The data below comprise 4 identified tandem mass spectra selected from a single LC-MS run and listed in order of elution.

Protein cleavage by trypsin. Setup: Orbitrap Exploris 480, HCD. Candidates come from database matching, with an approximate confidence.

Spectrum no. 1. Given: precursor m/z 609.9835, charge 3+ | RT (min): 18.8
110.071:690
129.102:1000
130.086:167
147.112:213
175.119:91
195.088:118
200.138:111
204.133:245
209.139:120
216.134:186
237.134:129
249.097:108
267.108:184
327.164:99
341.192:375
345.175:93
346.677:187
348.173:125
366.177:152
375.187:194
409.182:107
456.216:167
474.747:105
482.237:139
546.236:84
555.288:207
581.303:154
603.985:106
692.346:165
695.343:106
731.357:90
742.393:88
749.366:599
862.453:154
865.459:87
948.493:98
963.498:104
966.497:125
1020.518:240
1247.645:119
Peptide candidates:
  SKEHVNIGTIGHVDHGK (confidence 0.99)
Fragment annotation: 110.071 (imm H), 129.102 (y1-H2O), 130.086 (y1-NH3), 147.112 (y1), 195.088 (int GH), 204.133 (y2), 209.139 (int HV-CO), 216.134 (b2), 237.134 (int HV), 249.097 (int EH-H2O), 267.108 (int EH), 327.164 (b3-H2O), 341.192 (y3), 345.175 (b3), 346.677 (y6 2+), 348.173 (b6 2+), 366.177 (y7-H2O 2+), 375.187 (y7 2+), 409.182 (int GHVD), 456.216 (y4), 474.747 (b9-H2O 2+), 482.237 (b4), 555.288 (y5), 581.303 (b5), 603.985 (p-H2O 3+), 692.346 (y6), 695.343 (b6), 731.357 (y7-H2O), 742.393 (y14 2+), 749.366 (y7), 862.453 (y8), 948.493 (b9-H2O), 963.498 (y9), 966.497 (b9), 1020.518 (y10), 1247.645 (y12)

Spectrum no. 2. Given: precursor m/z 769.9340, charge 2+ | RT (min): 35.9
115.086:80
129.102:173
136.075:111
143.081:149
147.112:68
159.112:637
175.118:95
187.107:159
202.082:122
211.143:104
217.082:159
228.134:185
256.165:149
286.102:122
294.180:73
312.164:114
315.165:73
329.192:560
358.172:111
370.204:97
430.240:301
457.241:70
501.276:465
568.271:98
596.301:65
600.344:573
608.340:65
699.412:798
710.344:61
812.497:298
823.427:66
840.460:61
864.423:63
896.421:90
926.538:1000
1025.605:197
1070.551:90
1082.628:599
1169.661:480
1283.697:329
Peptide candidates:
  AALNSGVNIVVATPGR (confidence 0.99)
Fragment annotation: 115.086 (a2), 143.081 (b2), 175.118 (y1), 202.082 (int NS), 228.134 (int LN), 256.165 (b3), 312.164 (y3-NH3), 315.165 (int LNS), 329.192 (y3), 358.172 (int NSGV), 370.204 (b4), 430.240 (y4), 457.241 (b5), 501.276 (y5), 596.301 (b7-NH3), 600.344 (y6), 699.412 (y7), 710.344 (b8-NH3), 812.497 (y8), 823.427 (b9-NH3), 840.460 (b9), 926.538 (y9), 1025.605 (y10), 1082.628 (y11), 1169.661 (y12), 1283.697 (y13)

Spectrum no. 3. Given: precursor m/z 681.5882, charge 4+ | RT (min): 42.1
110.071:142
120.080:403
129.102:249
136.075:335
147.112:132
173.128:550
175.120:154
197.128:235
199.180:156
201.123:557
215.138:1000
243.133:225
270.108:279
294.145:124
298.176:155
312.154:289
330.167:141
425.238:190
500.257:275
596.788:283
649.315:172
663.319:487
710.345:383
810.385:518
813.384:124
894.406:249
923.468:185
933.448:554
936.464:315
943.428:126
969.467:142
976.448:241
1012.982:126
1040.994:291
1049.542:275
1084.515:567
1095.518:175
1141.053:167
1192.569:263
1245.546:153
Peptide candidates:
  EISLLSGSAPGREAYPGDIFYTHSR (confidence 0.99)
Fragment annotation: 110.071 (imm H), 120.080 (imm F), 136.075 (imm Y), 173.128 (int IS-CO), 175.120 (y1), 201.123 (int IS), 215.138 (a2), 243.133 (b2), 270.108 (int PGD), 312.154 (b3-H2O), 330.167 (b3), 425.238 (b4-H2O), 500.257 (y4), 596.788 (y10 2+), 663.319 (y5), 810.385 (y6), 923.468 (y7), 933.448 (y16 2+), 1040.994 (y19 2+), 1084.515 (y20 2+), 1095.518 (y9), 1141.053 (y21 2+), 1192.569 (y10)

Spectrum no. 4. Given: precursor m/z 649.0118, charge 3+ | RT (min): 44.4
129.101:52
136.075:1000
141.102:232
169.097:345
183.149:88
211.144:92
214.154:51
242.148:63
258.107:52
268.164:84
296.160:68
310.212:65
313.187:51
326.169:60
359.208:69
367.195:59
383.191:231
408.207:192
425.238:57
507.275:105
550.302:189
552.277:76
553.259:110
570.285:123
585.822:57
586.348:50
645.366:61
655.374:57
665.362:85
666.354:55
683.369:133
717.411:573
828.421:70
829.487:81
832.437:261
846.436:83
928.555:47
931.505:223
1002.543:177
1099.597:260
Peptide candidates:
  QLAAEGLYPAVDPLVSSSK (confidence 0.99)
Fragment annotation: 129.101 (y1-H2O), 136.075 (imm Y), 141.102 (int PA-CO), 169.097 (int PA), 183.149 (int PL-CO), 211.144 (int PL), 214.154 (a2), 242.148 (b2), 258.107 (int AEG), 268.164 (int PAV), 296.160 (b3-NH3), 310.212 (int PLV), 313.187 (b3), 326.169 (int DPL), 359.208 (y7 2+), 367.195 (b4-NH3), 383.191 (int PAVD), 408.207 (y4), 425.238 (int VDPL), 507.275 (y5), 550.302 (y11 2+), 552.277 (b6-H2O), 553.259 (b6-NH3), 570.285 (b6), 655.374 (a7), 665.362 (b7-H2O), 683.369 (b7), 717.411 (y7), 828.421 (b8-H2O), 832.437 (y8), 846.436 (b8), 931.505 (y9), 1002.543 (y10), 1099.597 (y11)